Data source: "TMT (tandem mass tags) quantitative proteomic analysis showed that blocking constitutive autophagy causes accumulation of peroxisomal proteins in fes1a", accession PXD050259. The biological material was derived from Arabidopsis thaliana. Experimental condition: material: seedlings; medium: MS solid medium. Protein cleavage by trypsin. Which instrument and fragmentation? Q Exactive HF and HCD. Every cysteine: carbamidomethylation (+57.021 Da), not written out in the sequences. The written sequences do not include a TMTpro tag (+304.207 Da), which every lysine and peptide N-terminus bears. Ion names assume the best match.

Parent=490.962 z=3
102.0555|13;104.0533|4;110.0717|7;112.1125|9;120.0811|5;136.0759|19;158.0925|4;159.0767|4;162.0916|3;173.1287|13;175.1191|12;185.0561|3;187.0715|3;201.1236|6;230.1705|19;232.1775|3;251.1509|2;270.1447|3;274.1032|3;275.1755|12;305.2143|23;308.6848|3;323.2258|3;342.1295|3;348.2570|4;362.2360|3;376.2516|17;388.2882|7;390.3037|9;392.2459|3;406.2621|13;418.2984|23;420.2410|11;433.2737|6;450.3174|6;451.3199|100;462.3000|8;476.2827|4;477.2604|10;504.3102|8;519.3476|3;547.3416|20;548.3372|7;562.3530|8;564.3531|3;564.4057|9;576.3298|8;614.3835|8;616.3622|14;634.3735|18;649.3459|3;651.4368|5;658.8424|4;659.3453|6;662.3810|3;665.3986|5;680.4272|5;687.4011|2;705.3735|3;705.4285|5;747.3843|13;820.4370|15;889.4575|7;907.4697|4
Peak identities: 451.3199 y1 | 564.4057 y2 | 651.4368 y3 | 418.2984 b1 | 547.3416 b2 | 634.3735 b3 | 820.4370 b5 | 907.4697 b6 | 616.3622 b3-H2O | 687.4011 b4-H2O | 889.4575 b6-H2O | 390.3037 a1 | 519.3476 a2 | 274.1032 internal SAD | 102.0555 immonium E | 305.2143 cleaved tag
First choice: IESADSIK, firm
Modified residues: only the fixed ones | Chemical formula: C52[13C]14H113N11[15N]4O21 | Intensity explained: 46% | Protein match: Plastidial pyruvate kinase 3, chloroplastic (PKP3, Q93Z53) | Protein's organism: Arabidopsis thaliana | Neutral mass: 1469.864 Da | Residues whose order the peaks leave open: A4-D5